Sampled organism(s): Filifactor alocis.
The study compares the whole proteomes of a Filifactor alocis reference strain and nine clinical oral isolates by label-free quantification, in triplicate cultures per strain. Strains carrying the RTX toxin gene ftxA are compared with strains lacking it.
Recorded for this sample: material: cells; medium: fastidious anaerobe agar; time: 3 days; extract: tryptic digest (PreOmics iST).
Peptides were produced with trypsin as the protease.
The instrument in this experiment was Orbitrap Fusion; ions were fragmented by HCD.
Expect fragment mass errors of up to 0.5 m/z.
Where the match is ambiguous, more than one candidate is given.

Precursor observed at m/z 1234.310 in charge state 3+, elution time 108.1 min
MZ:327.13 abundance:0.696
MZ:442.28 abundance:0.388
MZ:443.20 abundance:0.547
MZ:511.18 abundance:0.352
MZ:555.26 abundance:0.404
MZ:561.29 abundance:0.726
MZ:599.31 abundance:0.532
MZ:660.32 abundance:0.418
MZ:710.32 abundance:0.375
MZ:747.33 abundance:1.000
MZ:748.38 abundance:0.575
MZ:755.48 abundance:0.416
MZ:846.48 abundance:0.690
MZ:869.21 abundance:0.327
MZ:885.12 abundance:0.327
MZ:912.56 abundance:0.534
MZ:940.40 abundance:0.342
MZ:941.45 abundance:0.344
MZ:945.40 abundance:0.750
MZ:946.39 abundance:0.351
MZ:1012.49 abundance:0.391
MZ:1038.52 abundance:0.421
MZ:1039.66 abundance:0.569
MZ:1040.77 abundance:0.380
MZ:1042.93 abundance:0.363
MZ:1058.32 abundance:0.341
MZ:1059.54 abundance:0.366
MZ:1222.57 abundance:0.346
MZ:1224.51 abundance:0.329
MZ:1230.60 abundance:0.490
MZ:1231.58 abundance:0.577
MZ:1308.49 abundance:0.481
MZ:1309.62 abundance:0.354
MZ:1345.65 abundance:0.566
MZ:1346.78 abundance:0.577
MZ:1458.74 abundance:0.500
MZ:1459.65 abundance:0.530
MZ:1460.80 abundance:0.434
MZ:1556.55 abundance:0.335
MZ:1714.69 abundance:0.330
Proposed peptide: AIADALGVEVVWNQENLTATFIDGDIVVSVTQNAK - good, 90%
Mods: none; Formula: C164H262N42O55; Theoretical neutral mass: 3699.8996 Da; Matched intensity: 51%; Cleavages seen: 12 of 34; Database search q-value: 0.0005; Protein: Copper amine oxidase domain protein (HMPREF0389_01225, D6GSY8); Position in protein: 618-652; Organism: Filifactor alocis; Precursor neutral mass: 3699.908 Da
Assignments: 561.29 [y5]; 660.32 [y6 +V]; 747.33 [y7 +S]; 846.48 [y8 +V]; 945.40 [y9 +V]; 1230.60 [y12 +GDI]; 1345.65 [y13 +D]; 1458.74 [y14 +I]; 940.40 [y18^2]; 555.26 [b6]; 1038.52 [b11]; 1224.51 [b12 +W]; 1039.66 [b20-18^2]; 442.28 [b5 or y4-18]; 748.38 [y7 13C]; 946.39 [y9 13C]; 1346.78 [y13 13C]; 1459.65 [y14 13C]